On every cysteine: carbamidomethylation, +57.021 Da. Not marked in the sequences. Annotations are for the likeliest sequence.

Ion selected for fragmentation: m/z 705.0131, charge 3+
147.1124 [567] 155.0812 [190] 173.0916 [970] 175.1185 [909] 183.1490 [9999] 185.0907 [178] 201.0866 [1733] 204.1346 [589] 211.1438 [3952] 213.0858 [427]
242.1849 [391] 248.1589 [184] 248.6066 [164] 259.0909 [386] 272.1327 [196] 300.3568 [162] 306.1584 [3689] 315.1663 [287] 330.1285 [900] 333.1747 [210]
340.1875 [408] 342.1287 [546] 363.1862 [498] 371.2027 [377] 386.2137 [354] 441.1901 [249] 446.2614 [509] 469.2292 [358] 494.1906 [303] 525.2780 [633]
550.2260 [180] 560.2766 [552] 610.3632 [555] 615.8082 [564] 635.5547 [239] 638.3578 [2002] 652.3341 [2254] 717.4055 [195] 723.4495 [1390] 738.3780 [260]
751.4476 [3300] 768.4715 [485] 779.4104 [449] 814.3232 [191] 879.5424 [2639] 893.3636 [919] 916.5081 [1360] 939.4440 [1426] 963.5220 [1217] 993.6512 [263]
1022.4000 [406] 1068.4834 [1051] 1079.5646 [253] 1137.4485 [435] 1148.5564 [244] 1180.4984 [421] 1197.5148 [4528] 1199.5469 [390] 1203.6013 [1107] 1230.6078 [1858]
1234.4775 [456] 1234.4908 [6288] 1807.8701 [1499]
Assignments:
175.1185: y1 +R
306.1584: y2 +M
550.2260: y4 +ED
893.3636: y7 +VED
1022.4000: y8 +E
1137.4485: y9 +D
1234.4908: y10 +P
272.1327: b2 +RD
371.2027: b3 +V
525.2780: b5 +PG
638.3578: b6 +I
751.4476: b7 +L
879.5424: b8 +K
1807.8701: b16
610.3632: a6
723.4495: a7
342.1287: PDE internal
Peptide call: RDVPGILKPDEVEDEDMR (99%)
Mods: none
Elemental formula: C88H145N25O33S
Error: +0.8 ppm
Cleavages seen: 12 of 17
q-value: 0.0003
Source protein: Importin N-terminal domain-containing protein (xpo-1, Q23089)
Location: 1063-1080
Observed mass: 2112.017 Da
Residues the ladder does not order: R1-D2, P4-G5, V12-D14, E15-D16

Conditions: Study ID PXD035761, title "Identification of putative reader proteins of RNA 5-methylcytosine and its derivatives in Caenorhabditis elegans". The sample was sourced from Caenorhabditis elegans. Experimental condition: material: whole worm lysate, RNA bait pulldown; time: gravid adult; medium: NGM plates with E. coli HB101. The proteins were cleaved with trypsin. MS/MS acquired on Q Exactive. These are deconvoluted peaks, so an ion of higher charge, the precursor included, can appear at its 1+ m/z.